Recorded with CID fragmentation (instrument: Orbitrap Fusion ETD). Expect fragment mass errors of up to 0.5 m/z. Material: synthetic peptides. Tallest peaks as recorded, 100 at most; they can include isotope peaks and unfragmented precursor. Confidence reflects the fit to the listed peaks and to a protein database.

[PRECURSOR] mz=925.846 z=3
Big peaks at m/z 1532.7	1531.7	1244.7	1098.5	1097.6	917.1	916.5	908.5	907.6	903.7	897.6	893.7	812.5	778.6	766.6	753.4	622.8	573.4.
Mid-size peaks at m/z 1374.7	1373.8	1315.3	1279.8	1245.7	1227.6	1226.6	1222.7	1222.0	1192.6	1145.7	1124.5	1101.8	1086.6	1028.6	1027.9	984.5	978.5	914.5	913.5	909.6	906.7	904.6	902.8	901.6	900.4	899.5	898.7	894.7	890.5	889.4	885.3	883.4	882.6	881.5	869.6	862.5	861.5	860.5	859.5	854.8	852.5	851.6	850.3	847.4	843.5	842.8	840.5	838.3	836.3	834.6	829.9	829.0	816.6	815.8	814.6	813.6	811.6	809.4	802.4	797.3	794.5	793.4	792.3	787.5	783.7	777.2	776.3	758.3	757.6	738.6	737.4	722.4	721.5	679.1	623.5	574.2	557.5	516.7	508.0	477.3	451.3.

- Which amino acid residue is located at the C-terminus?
  Lysine, written K.

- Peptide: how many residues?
  25 amino acid residues.

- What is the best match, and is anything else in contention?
  MPGARPLPLVLVPQNTLAWM(ox)QLDAK
P(correct): 90%
Close rivals: none found

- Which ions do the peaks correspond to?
  573.4 -> b11++ | 622.8 -> b12++ | 721.5 -> y6 | 766.6 -> y13++ | 792.3 -> b15++ or a8 | 802.4 -> b8-H2O | 889.4 -> y7-H2O | 899.5 -> b17++ | 907.6 -> y7 | 908.5 -> y7 13C | 978.5 -> y8 | 1101.8 -> b20++ | 1145.7 -> b11 | 1192.6 -> y10 | 1244.7 -> b12 | 1279.8 -> b23++ | 1315.3 -> b24++ | 1531.7 -> y13 | 1532.7 -> y13 13C

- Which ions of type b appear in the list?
  b11, b12, b17, b20, b23 and b24.

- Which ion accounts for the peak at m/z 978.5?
  The identity of the m/z 978.5 peak is y8: the last 8 residues (AWMQLDAK), charge 1+.